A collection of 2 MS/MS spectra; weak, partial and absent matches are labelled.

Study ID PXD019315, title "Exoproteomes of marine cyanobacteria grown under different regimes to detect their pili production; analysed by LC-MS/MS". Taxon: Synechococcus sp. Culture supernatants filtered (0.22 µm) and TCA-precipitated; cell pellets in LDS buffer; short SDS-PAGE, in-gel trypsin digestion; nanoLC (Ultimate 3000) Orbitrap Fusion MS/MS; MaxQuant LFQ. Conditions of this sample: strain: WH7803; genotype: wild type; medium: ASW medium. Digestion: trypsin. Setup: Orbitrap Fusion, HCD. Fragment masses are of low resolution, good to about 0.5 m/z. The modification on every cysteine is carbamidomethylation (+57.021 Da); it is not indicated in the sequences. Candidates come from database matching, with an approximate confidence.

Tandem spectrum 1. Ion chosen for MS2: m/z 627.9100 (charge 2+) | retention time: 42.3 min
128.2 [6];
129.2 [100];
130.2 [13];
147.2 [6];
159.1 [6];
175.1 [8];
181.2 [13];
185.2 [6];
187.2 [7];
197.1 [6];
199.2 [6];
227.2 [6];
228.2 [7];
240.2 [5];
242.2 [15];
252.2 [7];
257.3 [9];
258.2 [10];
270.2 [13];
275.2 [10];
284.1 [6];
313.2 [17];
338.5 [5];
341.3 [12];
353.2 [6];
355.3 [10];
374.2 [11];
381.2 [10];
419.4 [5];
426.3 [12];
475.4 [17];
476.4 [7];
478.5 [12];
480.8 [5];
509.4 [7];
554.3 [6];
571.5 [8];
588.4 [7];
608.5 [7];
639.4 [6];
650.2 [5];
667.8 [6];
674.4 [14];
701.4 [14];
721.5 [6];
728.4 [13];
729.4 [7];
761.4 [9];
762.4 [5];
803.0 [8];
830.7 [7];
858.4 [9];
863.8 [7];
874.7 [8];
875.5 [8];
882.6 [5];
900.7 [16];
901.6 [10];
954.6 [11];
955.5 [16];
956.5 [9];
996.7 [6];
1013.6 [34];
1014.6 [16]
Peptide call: LKLAQLLTVQK
Confidence: about even
Other contenders: IKLAQLLTVQK (about even)
Labelled peaks, assuming the first: 129.2 y1-H2O, 147.2 y1, 242.2 b2, 257.3 y2-H2O, 258.2 y2-NH3, 275.2 y2, 355.3 b3, 374.2 y3, 426.3 b4, 475.4 y4, 476.4 y4 13C, 554.3 b5, 588.4 y5, 701.4 y6, 882.6 y8-H2O, 900.7 y8, 901.6 y8 13C, 996.7 y9-NH3, 1013.6 y9, 1014.6 y9 13C

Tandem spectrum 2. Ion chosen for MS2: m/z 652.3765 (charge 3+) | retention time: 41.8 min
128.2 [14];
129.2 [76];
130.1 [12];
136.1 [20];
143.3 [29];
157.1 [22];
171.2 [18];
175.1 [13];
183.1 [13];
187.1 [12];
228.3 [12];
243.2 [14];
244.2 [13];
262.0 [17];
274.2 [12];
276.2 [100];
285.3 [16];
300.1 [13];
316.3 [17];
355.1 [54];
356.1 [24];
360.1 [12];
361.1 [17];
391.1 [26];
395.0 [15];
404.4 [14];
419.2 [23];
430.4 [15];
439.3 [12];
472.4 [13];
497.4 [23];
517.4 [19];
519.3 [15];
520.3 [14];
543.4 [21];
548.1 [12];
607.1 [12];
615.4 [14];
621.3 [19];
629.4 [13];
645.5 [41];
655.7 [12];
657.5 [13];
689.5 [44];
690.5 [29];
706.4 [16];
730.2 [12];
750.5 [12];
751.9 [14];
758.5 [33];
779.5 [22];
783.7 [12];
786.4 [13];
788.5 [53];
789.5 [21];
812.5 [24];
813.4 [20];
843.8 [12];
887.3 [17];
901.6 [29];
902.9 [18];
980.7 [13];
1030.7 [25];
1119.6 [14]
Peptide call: GIVKVGEEIEIVGIKDTR
Confidence: almost certain
Calculated mass: 1954.1099 Da; Explained intensity: 35%
Labelled peaks: 157.1 y1-H2O, 171.2 b2, 175.1 y1, 276.2 y2, 391.1 y3, 497.4 b5, 519.3 y4, 615.4 y5-NH3, 689.5 y6, 730.2 y13++, 779.5 y14++, 788.5 y7, 789.5 y7 13C, 812.5 b8, 843.8 y15++, 901.6 y8, 1030.7 y9